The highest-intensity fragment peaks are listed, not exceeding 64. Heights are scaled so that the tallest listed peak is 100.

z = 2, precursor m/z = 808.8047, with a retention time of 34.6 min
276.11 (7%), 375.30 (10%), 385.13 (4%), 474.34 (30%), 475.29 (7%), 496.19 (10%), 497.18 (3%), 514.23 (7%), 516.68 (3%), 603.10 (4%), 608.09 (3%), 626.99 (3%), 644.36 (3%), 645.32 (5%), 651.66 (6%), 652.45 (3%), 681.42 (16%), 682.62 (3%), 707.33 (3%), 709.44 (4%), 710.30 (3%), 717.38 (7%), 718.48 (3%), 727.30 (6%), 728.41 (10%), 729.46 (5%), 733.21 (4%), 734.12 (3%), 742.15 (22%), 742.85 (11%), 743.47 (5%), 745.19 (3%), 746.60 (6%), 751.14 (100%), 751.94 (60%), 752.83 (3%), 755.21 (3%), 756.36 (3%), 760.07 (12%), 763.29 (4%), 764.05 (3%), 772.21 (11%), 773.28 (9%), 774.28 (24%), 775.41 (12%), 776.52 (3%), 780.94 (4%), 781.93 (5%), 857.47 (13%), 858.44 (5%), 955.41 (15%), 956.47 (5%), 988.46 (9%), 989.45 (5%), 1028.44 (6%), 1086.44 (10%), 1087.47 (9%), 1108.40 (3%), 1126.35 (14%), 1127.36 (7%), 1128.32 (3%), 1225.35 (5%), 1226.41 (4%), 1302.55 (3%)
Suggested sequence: QADSEMT(+79.97)GY(+79.97)VVTR
Confidence: 0.99
Mods: phosphorylation on T7 and phosphorylation on Y9
Chemical formula: C60H99N17O29P2S
Calculated monoisotopic mass: 1615.5991 Da
Precursor error: -2.6 ppm
Explained intensity: 40%
Cleavages seen: 9 of 12
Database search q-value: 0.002
Observed mass: 1615.595 Da
Order not shown by the fragments: Q1-A2, S4-E5, T12-R13
Assignments: 276.11 -> y(2), 375.30 -> y(3), 385.13 -> b(4)-NH3, 474.34 -> y(4), 475.29 -> y(4) iso1, 514.23 -> b(5)-NH3, 644.36 -> b(6)-H2O, 645.32 -> b(6)-NH3, 709.44 -> y(11)^2+, 717.38 -> y(5), 718.48 -> y(5) iso1, 760.07 -> parent-H3PO4^2+, 774.28 -> y(6), 775.41 -> y(6) iso1, 857.47 -> y(7)-H3PO4, 858.44 -> y(7)-H3PO4 iso1, 955.41 -> y(7), 956.47 -> y(7) iso1, 988.46 -> y(8)-H3PO4, 989.45 -> y(8)-H3PO4 iso1, 1086.44 -> y(8), 1087.47 -> y(8) iso1, 1126.35 -> b(9)-NH3, 1127.36 -> b(9)-NH3 iso1, 1225.35 -> b(10)-NH3, 1226.41 -> b(10)-NH3 iso1, 1302.55 -> y(10)

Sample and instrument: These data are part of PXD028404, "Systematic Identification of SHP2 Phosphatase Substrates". In terms of species, the sample is from Homo sapiens. Recorded for this sample: strain: HEK293 SHP2 knockout; material: cells; genotype: SHP2 C459S/D425A substrate-trapping mutant; treatment: EGF; extract: global, PT66 phosphotyrosine antibody and PolyMAC enrichment. Enzyme used for proteolysis: trypsin. For these measurements the instrument was LTQ Orbitrap Velos and fragmentation was done by CID. Fragment masses are of low resolution, good to about 0.5 m/z.